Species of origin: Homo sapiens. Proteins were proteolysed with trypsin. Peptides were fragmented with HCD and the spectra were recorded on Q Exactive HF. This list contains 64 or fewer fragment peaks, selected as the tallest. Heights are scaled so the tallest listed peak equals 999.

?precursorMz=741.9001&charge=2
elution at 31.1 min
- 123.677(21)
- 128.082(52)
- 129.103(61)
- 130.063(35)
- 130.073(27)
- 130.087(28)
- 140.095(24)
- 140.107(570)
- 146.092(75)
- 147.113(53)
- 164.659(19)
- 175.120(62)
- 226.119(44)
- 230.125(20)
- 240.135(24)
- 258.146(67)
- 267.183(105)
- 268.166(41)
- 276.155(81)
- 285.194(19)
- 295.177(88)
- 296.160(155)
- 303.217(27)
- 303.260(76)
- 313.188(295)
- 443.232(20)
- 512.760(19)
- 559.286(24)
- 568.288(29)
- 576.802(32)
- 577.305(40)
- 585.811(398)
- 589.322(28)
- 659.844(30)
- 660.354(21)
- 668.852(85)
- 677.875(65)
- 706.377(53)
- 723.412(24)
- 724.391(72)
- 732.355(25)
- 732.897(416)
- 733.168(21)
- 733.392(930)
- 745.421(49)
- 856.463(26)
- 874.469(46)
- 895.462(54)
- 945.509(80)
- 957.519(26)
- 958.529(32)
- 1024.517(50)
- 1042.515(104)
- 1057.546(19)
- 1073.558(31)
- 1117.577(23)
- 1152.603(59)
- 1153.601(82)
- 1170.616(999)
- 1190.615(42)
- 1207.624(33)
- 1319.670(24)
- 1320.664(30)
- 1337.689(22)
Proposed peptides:
1. QK[Propionyl]PQAERK[Propionyl]EEK, 90%
Modified residues: propionylation on K2 and propionylation on K8
Explained intensity: 71%
Bonds covered: 9 of 10
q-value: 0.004
Protein's organism: Homo sapiens
Identified fragments: 129.103 is y1-H2O, 130.087 is y1-NH3, 147.113 is y1, 226.119 is internal PQ, 258.146 is y2-H2O, 276.155 is y2, 285.194 is a2, 295.177 is b2-H2O, 296.160 is b2-NH3, 313.188 is b2, 576.802 is y9-H2O++, 577.305 is y9-NH3++, 585.811 is y9++, 589.322 is y4, 659.844 is b10-H2O++, 668.852 is b10++, 677.875 is y10++, 732.897 is precursor-H2O++, 733.392 is precursor-NH3++, 745.421 is y5, 856.463 is y6-H2O, 874.469 is y6, 945.509 is y7, 1073.558 is y8, 1152.603 is y9-H2O, 1153.601 is y9-NH3, 1170.616 is y9, 1190.615 is b9-NH3, 1207.624 is b9, 1319.670 is b10-NH3, 1320.664 is b10-NH3 isotope, 1337.689 is y10-NH3